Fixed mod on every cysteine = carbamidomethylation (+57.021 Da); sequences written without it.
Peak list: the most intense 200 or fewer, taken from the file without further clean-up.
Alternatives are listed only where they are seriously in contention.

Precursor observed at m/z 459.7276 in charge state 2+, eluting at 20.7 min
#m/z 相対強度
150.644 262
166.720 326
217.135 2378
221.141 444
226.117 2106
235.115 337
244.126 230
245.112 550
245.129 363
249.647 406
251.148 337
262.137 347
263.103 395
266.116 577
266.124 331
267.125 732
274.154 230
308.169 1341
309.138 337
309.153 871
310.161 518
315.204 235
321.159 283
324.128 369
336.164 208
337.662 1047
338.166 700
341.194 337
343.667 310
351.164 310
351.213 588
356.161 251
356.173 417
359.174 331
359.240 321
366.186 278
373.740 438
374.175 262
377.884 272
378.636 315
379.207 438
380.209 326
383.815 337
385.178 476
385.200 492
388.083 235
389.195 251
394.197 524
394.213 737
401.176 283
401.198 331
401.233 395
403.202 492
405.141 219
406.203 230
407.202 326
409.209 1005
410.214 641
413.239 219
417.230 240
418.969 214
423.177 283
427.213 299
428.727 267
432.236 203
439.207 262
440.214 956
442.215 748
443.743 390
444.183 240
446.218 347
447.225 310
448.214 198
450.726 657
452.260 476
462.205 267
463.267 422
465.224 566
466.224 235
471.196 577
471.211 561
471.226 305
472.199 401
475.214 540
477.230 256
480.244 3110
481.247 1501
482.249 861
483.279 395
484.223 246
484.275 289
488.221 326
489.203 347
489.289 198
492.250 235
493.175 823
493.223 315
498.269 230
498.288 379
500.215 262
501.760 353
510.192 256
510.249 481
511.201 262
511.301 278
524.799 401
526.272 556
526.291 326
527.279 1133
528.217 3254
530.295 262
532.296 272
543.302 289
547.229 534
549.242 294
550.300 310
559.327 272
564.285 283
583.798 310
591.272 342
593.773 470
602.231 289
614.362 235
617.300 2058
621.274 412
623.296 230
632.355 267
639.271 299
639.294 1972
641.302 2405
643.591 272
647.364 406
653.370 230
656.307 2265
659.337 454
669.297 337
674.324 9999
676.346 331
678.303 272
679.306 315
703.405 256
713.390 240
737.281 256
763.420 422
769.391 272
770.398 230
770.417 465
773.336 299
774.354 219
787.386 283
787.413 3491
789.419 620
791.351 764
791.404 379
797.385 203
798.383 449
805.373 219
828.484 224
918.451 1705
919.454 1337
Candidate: MLGHAFDK, secure
Modifications: none; Chemical formula: C41H63N11O11S; Precursor mass error: -2.5 ppm; Share of listed intensity explained: 45%; Bond coverage: 6 of 7; Observed mass: 917.441 Da
What each peak is: 262.137 (y2), 409.209 (y3), 480.244 (y4), 617.300 (y5), 309.153 (y5++), 674.324 (y6), 337.662 (y6++), 787.413 (y7), 394.213 (y7++), 245.129 (b2), 439.207 (b4), 510.249 (b5), 244.126 (y2-H2O), 245.112 (y2-NH3), 656.307 (y6-H2O), 769.391 (y7-H2O), 385.200 (y7-H2O++), 639.294 (b6-H2O), 217.135 (a2), 274.154 (a3), 450.726 (p-H2O++), 918.451 (p), 266.124 (internal GHA), 308.169 (internal LGH), 356.173 (internal HAF), 379.207 (internal LGHA), 471.196 (internal HAFD), 338.166 (y6++ isotope), 481.247 (y4 isotope), 482.249 (y4 2nd isotope), 770.398 (y7-H2O isotope), 919.454 (p isotope)

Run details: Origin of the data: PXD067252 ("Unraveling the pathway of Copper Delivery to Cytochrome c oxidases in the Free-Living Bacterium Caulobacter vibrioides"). The analysed material came from Caulobacter vibrioides NA1000. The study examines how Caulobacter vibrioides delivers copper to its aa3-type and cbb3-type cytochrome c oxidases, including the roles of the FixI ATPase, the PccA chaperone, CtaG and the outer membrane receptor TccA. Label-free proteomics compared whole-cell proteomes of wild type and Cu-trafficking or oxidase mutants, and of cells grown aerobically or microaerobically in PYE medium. Sample conditions: strain: NA1000; material: whole cells. Proteins were digested with trypsin. The instrument in this experiment was timsTOF Pro.